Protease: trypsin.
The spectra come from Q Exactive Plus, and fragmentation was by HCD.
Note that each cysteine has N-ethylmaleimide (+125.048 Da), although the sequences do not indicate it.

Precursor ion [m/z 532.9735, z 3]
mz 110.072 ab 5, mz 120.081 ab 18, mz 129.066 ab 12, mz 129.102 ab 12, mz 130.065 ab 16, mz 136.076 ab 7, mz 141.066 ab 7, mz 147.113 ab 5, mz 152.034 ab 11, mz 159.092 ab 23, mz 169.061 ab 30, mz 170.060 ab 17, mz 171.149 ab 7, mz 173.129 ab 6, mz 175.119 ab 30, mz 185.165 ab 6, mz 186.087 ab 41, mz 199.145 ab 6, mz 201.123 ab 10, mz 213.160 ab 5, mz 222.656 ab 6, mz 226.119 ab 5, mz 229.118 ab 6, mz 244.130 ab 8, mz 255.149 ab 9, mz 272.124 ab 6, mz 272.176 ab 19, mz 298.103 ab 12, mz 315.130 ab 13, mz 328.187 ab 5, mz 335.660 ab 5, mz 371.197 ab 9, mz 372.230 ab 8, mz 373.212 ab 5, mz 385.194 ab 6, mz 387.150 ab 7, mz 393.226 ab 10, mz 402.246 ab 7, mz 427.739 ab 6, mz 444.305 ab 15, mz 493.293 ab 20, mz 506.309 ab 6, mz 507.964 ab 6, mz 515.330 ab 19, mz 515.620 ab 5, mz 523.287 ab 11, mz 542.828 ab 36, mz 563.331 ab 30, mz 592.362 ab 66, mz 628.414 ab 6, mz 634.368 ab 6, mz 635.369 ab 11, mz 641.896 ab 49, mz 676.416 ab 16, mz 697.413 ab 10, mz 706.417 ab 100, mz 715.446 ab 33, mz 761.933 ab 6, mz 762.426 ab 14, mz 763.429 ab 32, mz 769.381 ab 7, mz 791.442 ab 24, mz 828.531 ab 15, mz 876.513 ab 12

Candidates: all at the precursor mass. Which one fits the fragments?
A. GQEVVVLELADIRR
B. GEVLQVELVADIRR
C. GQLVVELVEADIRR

Candidate A. Matched b and y ions by option: 11 for A, 3 for B and 5 for C.

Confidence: near certain, 99%
Explained peaks: b2-NH3 = 169.06, int. VV-CO = 171.15, y1 = 175.12, int. VL-CO = 185.17, b2 = 186.09, int. VV = 199.15, int. EV-CO = 201.12, int. VL = 213.16, y3 2+ = 222.66, int. EV = 229.12, b3-NH3 = 298.10, b3 = 315.13, int. EVV = 328.19, y6 2+ = 372.23, y3 = 444.31, y8 2+ = 493.29, y9 2+ = 542.83, y10 2+ = 592.36, y11 2+ = 641.90, y12-H2O 2+ = 697.41, y12 2+ = 706.42, y13-NH3 2+ = 761.93